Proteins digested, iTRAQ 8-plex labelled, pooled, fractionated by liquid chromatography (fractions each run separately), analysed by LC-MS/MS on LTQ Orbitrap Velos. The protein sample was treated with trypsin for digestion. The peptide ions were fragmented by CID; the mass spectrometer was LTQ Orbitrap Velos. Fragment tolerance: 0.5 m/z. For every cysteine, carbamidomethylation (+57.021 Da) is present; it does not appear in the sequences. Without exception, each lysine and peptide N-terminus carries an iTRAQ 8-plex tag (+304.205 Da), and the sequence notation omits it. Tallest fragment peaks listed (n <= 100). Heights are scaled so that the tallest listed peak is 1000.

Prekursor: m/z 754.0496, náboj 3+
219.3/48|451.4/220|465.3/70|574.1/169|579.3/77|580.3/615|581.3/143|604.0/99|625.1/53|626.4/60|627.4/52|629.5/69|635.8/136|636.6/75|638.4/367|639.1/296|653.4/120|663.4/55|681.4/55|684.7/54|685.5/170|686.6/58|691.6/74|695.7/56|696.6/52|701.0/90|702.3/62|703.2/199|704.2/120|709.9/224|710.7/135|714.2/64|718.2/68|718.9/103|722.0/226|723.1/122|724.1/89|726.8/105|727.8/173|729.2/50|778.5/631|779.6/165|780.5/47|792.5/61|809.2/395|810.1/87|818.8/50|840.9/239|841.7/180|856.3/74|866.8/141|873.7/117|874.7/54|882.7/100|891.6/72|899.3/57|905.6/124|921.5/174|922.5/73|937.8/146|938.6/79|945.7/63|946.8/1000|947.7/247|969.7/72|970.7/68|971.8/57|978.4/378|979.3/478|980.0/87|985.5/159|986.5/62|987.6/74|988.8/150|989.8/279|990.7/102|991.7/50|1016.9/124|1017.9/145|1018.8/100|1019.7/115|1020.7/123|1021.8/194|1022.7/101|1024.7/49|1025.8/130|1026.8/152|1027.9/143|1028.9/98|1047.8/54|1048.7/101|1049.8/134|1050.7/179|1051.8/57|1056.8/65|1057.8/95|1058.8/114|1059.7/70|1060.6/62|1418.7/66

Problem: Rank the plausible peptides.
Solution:
1. CDM[Oxidation]EEERVIPTEK 99%

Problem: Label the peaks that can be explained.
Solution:
mz,ion
451.4,y1
681.4,y3
778.5,y4
891.6,y5
574.1,y7++
638.4,y8++
703.2,y9++
465.3,b1
580.3,b2
856.3,b4
985.5,b5
635.8,b7++
685.5,b8++
905.6,b12++
663.4,y3-H2O
629.5,y8-H2O++
840.9,b11++ or y11++
581.3,b2 13C
779.6,y4 13C
986.5,b5 13C

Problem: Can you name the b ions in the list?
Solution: b1, b2, b4, b5, b7, b8 and b12.

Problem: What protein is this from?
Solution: Ras-related protein Rab-3B (Rab3b, Q63941, Rattus norvegicus), residues 137 to 149.

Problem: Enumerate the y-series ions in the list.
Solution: y1, y3, y4, y5, y7, y8 and y9.